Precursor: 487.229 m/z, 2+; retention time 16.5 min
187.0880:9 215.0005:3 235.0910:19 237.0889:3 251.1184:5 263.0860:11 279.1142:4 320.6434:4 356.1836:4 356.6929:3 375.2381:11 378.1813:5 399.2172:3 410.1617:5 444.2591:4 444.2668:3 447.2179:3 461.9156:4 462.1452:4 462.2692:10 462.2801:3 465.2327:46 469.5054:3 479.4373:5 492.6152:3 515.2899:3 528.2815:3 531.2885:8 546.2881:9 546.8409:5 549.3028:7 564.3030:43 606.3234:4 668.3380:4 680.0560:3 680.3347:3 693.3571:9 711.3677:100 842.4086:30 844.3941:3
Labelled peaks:
235.0910	a2
263.0860	b2
279.1142	int. MF
356.1836	y7++
375.2381	int. FVK
410.1617	b3
447.2179	y5-H2O
462.2692	int. FVKS
465.2327	y5
546.2881	y6-H2O
564.3030	y6
693.3571	y7-H2O
711.3677	y7
842.4086	y8
ID: MMFVKSSGS - firm, 99%
Chemical formula: C41H68N10O13S2
Calculated mass: 972.4409 Da
Bonds covered: 4 of 8
Measured neutral mass: 972.443 Da
Order not shown by the fragments: K5-S9

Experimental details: The sample was prepared from Mus musculus. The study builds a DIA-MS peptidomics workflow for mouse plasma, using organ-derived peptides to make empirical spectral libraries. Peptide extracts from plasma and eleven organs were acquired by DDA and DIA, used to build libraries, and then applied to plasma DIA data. Conditions of this sample: material: pancreas; extract: endogenous peptide extract. Peptides analyzed as is, no protease digest. The instrument was timsTOF HT.